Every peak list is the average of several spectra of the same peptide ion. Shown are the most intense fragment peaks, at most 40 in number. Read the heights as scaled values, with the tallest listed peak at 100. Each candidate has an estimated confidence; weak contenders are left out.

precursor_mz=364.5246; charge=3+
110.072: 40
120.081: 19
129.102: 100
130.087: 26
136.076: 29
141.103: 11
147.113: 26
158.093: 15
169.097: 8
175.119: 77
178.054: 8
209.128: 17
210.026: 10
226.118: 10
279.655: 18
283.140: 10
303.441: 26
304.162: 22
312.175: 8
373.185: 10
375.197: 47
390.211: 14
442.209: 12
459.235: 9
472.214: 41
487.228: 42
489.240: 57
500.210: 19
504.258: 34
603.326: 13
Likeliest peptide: KFGGNVNAER [0.99]
Modifications: none
Chemical formula: C46H74N16O15
Share of listed intensity explained: 51%
From protein: 5'-deoxynucleotidase YfbR (yfbR, P76491)
Protein positions: 51-60
Organism: Escherichia coli
Stretches of unproven order: K1-G4
Fragment annotation: 120.081 = imm(F) | 158.093 = y1-NH3 | 175.119 = y1 | 304.162 = y2 | 373.185 = b4-NH3 | 375.197 = y3 | 390.211 = b4 | 459.235 = b9++ | 472.214 = y4-NH3 | 487.228 = b5-NH3 | 489.240 = y4 | 504.258 = b5 | 603.326 = b6

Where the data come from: Species: Escherichia coli. Fragmented by HCD.